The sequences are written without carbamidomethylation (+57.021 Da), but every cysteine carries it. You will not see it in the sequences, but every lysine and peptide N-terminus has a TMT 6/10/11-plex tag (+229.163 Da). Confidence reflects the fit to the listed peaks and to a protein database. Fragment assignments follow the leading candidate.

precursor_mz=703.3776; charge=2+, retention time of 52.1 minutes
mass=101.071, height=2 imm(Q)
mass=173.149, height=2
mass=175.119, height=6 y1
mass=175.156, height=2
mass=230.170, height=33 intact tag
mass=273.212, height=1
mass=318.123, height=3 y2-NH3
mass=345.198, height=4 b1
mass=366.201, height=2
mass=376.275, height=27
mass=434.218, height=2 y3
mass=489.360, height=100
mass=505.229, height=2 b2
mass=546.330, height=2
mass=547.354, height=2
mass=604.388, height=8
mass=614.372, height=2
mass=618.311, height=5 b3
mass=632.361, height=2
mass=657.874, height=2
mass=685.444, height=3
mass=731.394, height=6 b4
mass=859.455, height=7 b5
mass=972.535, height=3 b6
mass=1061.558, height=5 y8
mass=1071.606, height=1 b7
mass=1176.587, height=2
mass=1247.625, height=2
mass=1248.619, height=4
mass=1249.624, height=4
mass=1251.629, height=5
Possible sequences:
1. DCLLQIVCR, secure
PTMs: only the fixed ones | Precursor mass error: -1.0 ppm | Bonds covered: 8 of 8 | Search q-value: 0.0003 | Order taken from the database: none

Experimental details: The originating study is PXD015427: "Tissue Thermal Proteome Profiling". Species: Rattus norvegicus. The proteins had been digested by trypsin. Which instrument and fragmentation? Q Exactive and HCD.